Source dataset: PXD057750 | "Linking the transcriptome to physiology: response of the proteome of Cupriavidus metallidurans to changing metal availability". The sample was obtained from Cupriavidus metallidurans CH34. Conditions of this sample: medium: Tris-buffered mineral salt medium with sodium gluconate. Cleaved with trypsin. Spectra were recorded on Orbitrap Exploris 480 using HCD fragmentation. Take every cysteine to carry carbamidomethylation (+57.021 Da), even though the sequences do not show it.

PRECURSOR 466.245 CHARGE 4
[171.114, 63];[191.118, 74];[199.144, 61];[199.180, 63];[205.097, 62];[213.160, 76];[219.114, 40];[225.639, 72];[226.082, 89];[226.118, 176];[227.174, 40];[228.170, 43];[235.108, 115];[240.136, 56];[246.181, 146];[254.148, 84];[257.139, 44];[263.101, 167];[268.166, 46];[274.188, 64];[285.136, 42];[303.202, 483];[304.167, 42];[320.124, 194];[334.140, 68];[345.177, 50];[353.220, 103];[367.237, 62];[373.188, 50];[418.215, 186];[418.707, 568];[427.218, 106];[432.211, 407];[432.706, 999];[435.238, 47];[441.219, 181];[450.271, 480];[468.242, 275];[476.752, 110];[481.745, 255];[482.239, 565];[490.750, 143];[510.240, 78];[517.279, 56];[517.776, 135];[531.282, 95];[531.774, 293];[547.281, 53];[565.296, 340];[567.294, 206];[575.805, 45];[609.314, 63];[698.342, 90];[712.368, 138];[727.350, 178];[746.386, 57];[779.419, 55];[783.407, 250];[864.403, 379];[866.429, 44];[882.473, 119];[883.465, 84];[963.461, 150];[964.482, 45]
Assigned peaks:
246.181 → y2 +VK
303.202 → y3 +G
450.271 → y4 +F
225.639 → y4^2+
565.296 → y5 +D
712.368 → y6 +F
783.407 → y7 +A
882.473 → y8 +V
441.219 → b7^2+
490.750 → b8^2+ +V
575.805 → b10^2+ +VA
228.170 → y2-18
226.082 → b2-18
226.118 → b4-18^2+
864.403 → b7-17
432.211 → b7-18^2+
432.706 → b7-17^2+
963.461 → b8-17
481.745 → b8-18^2+
482.239 → b8-17^2+
531.282 → b9-18^2+
531.774 → b9-17^2+
567.294 → b10-17^2+
698.342 → b12-17^2+
171.114 → internal VA
191.118 → internal AF-28
199.144 → internal VV
205.097 → internal FG
219.114 → internal AF
235.108 → internal FD-28
257.139 → internal FH-28
263.101 → internal FD
285.136 → internal FH
304.167 → internal FGV
320.124 → internal DFG
334.140 → internal AFD
373.188 → internal PQF
609.314 → internal PQFHV
Peptide candidates:
1. QDKPQFHVVAFDFGVK - almost certain, 99%
Monoisotopic mass: 1860.9523 Da; Intensity explained: 73%; Bond coverage: 8 of 15; Organism: Cupriavidus metallidurans